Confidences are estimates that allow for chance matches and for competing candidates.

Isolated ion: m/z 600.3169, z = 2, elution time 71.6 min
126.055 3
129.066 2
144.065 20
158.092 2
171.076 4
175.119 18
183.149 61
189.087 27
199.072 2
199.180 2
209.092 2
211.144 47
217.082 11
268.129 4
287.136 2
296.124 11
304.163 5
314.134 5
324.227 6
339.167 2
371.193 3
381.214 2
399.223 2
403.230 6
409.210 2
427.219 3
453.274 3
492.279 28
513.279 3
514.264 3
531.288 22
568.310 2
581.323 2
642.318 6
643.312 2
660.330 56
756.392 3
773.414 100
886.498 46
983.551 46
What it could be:
- DTPLLEQVER - 0.99
Modified residues: none | Calculated mass: 1198.6194 Da | Error: -0.1 ppm | Intensity explained: 92% | Cleavages seen: 8 of 9 | Protein match: Copper-binding protein (Rmet_0422, Q1LRB8) | Protein positions: 112-121 | Taxon: Cupriavidus metallidurans | Residues whose order the peaks leave open: D1-T2
Peak identities:
y1-NH3	158.092
y1	175.119
internal PL-CO	183.149
a2	189.087
b2-H2O	199.072
internal PL	211.144
b2	217.082
y2-NH3	287.136
b3-H2O	296.124
y2	304.163
b3	314.134
internal PLL	324.227
internal LEQ	371.193
a4	399.223
y3	403.230
b4-H2O	409.210
b4	427.219
internal PLLE	453.274
y8++	492.279
y4-H2O	513.279
y4-NH3	514.264
y4	531.288
y5-H2O	642.318
y5	660.330
y6-NH3	756.392
y6	773.414
y7	886.498
y8	983.551

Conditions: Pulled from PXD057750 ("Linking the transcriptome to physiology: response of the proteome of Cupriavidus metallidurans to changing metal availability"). The material is from Cupriavidus metallidurans CH34. Experimental condition: medium: Tris-buffered mineral salt medium with sodium gluconate. The proteins had been digested by trypsin. The peptide ions were fragmented by HCD; the mass spectrometer was Orbitrap Exploris 480.